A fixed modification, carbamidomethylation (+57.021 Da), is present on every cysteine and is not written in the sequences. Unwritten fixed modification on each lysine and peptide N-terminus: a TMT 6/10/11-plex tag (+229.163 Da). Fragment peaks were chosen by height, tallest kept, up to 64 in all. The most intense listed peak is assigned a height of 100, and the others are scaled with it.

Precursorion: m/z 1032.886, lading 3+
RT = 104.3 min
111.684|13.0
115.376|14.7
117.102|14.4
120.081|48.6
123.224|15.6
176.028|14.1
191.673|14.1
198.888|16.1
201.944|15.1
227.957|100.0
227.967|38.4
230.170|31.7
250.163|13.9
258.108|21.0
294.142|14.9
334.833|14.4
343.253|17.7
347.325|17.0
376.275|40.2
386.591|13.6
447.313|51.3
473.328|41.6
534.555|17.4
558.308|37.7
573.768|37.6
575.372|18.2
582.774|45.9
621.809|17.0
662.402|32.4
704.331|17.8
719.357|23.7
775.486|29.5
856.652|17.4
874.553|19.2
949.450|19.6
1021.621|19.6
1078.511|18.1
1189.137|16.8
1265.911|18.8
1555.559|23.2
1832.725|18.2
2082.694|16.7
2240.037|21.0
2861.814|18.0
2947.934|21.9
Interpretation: IESCTEQSLELSVEQIFVISQAK
Probability correct: 90%
Formula: C130[13C]8H228N30[15N]2O45S
Share of listed intensity explained: 32%
Bond coverage: 10 of 22
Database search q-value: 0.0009
Protein match: Aspartate--tRNA ligase, cytoplasmic (AspRS, Q9XYM1)
Protein positions: 156-178
Order not fixed by the main ion series: E2-C4, T5-E6, Q7-I16
Matched peaks:
111.684|13.0 unassigned
115.376|14.7 unassigned
117.102|14.4 unassigned
120.081|48.6 imm. F
123.224|15.6 unassigned
176.028|14.1 unassigned
191.673|14.1 unassigned
198.888|16.1 unassigned
201.944|15.1 unassigned
227.957|100.0 unassigned
227.967|38.4 unassigned
230.170|31.7 intact tag
250.163|13.9 unassigned
258.108|21.0 unassigned
294.142|14.9 unassigned
334.833|14.4 unassigned
343.253|17.7 b1
347.325|17.0 unassigned
376.275|40.2 y1
386.591|13.6 unassigned
447.313|51.3 y2
473.328|41.6 unassigned
534.555|17.4 unassigned
558.308|37.7 unassigned
573.768|37.6 unassigned
575.372|18.2 y3
582.774|45.9 unassigned
621.809|17.0 unassigned
662.402|32.4 y4
704.331|17.8 unassigned
719.357|23.7 b4
775.486|29.5 y5
856.652|17.4 unassigned
874.553|19.2 y6
949.450|19.6 b6
1021.621|19.6 y7
1078.511|18.1 unassigned
1189.137|16.8 unassigned
1265.911|18.8 unassigned
1555.559|23.2 unassigned
1832.725|18.2 unassigned
2082.694|16.7 unassigned
2240.037|21.0 unassigned
2861.814|18.0 unassigned
2947.934|21.9 unassigned

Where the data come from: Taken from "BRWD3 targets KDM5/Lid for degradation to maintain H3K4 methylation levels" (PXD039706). Organism: Drosophila melanogaster. The study asks how the Cul4-DDB1 substrate receptor BRWD3 controls H3K4 methylation in Drosophila. Anti-HA immunoprecipitates from embryos expressing BRWD3-HA and from Oregon-R control embryos (three biological replicates each) were TMT-labelled, pooled and analysed together to find BRWD3 interactors. Sample details: material: embryos; time: 18-24 h after egg laying; extract: anti-HA immunoprecipitation; mixed conditions: BRWD3-HA IP and Oregon-R control IP, 3 replicates each. The proteins were cleaved with trypsin. The instrument in this experiment was Orbitrap Fusion; ions were fragmented by HCD.